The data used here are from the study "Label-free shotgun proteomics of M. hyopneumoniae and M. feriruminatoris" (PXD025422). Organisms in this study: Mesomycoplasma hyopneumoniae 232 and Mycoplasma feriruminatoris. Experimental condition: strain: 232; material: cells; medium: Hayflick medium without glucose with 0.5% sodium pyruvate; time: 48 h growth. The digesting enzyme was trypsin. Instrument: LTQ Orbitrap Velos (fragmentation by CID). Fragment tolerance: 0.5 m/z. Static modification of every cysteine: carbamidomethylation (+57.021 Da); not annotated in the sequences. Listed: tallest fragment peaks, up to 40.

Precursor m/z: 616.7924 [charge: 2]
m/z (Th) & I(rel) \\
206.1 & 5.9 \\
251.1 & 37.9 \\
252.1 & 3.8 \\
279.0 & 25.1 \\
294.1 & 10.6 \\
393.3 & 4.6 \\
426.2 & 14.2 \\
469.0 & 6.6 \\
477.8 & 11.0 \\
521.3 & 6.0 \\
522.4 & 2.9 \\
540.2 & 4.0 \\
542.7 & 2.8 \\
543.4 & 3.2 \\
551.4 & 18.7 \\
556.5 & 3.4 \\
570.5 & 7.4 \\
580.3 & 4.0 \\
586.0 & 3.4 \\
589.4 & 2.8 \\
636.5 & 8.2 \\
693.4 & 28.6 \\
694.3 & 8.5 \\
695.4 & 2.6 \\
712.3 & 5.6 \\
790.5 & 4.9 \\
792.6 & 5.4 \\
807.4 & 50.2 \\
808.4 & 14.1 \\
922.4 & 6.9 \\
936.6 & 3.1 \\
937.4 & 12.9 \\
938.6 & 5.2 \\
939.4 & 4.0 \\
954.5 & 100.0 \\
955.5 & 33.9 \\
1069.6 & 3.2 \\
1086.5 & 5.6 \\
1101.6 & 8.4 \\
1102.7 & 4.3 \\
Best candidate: MFFNGDQVFK (near certain, 99%)
Error: +0.5 ppm; Matched intensity: 88%; Backbone bonds with an ion: 9 of 9; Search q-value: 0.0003; Measured neutral mass: 1231.570 Da; Order taken from the database: none
Fragment annotation: {"a2": 251.1, "b2": 279.0, "y2": 294.1, "y3": 393.3, "b3": 426.2, "y8^2": 477.8, "y4": 521.3, "b4": 540.2, "y9^2": 551.4, "b5-NH3": 580.3, "y5": 636.5, "y6": 693.4, "b6": 712.3, "y7-NH3": 790.5, "y7": 807.4, "y7+i": 808.4, "b8-NH3": 922.4, "y8-H2O": 936.6, "y8-NH3": 937.4, "y8-NH3+i": 938.6, "b8": 939.4, "y8": 954.5, "y8+i": 955.5, "b9-NH3": 1069.6, "b9": 1086.5, "y9": 1101.6, "y9+i": 1102.7}